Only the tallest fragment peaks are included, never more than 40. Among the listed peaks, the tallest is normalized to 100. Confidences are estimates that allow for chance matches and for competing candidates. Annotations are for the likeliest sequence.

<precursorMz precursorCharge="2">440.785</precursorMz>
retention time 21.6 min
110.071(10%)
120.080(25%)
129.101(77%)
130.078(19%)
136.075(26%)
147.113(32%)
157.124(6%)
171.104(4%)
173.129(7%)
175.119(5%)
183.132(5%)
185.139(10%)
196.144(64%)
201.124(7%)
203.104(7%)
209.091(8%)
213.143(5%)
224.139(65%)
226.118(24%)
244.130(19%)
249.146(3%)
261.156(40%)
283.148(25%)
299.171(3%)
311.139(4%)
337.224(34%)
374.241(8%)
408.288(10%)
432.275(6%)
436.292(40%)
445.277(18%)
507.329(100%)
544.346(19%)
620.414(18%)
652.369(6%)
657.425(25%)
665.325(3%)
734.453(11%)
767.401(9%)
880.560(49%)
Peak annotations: none
Rank 1: no reliable match

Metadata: The protein sample was treated with trypsin for digestion.